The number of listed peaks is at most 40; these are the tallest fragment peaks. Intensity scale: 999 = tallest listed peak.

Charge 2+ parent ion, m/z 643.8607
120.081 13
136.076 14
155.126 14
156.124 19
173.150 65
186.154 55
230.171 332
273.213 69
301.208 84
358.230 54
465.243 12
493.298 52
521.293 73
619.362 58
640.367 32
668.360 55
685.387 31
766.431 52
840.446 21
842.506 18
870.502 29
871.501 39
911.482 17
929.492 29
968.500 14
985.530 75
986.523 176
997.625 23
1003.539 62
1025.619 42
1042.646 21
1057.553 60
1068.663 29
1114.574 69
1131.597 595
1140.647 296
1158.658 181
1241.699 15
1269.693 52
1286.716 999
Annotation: imm. F = 120.08, imm. Y = 136.08, cleaved tag = 230.17, a1 = 273.21, b1 = 301.21, b2 = 358.23, a3 = 493.30, b3 = 521.29, y3 = 619.36, a4 = 640.37, b4 = 668.36, y4 = 766.43, y5-H2O = 911.48, y5 = 929.49, y6-H2O = 968.50, y6 = 986.52, a5 = 997.63, b5 = 1025.62, b6 = 1140.65, p = 1286.72
Match: [TMT6plex]-AGYFK[TMT6plex]DQ
Posterior probability: 99%
Modified residues: a TMT 6/10/11-plex tag on the N-terminus and a TMT 6/10/11-plex tag on K5; Calculated monoisotopic mass: 1285.7072 Da; Share of listed intensity explained: 63%; Bonds covered: 6 of 6; Protein's organism: Cupriavidus necator; Precursor neutral mass: 1285.707 Da; Order not shown by the fragments: none

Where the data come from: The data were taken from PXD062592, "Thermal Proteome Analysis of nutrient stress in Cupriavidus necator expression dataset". This sample is of Cupriavidus necator H16 origin. Conditions of this sample: strain: H16; material: cells. The enzyme used for digestion was trypsin. The mass spectrometer was Q Exactive. Fragment peaks have been charge-reduced to 1+ wherever their charge could be determined.